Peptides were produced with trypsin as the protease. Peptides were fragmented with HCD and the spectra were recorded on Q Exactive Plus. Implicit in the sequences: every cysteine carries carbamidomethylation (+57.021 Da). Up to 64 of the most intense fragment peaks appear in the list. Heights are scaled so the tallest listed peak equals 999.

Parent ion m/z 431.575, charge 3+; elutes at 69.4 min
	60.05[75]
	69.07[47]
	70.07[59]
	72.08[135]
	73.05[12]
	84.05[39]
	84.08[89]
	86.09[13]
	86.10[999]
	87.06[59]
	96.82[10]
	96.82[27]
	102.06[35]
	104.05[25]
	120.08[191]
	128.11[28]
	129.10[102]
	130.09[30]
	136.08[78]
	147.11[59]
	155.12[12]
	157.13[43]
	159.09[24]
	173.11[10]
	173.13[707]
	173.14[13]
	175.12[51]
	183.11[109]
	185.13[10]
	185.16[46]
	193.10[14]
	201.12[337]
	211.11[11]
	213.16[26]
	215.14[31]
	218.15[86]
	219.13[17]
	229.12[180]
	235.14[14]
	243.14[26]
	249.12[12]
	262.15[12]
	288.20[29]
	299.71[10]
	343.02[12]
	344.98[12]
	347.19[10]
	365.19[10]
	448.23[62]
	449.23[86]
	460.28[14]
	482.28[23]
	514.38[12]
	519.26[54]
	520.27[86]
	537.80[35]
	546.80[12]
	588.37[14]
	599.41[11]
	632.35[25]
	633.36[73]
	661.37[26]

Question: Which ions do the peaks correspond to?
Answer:
| m/z | ion |
|---|---|
| 86.10 | imm L/I |
| 173.13 | a2 |
| 201.12 | b2 |
| 120.08 | imm F |
| 229.12 | EV internal |
| 72.08 | imm V |
| 183.11 | b2-18 |
| 129.10 | y1-18 |
| 84.08 | imm K-17 |
| 218.15 | y2 |
| 60.05 | a1 |
| 147.11 | y1 |
| 84.05 | imm E-18 |
| 537.80 | y9-18^2 |
| 102.06 | imm E |
| 215.14 | LE-28 internal |
| 130.09 | y1-17 |
| 243.14 | LE internal |
| 482.28 | y8^2 |
| 460.28 | y4 |
| 588.37 | y5 |
| 546.80 | y9^2 |
| 211.11 | EV-18 internal |
| 347.19 | y3 |

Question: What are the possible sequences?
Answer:
#1 SLEVFEKLEAK (very strong)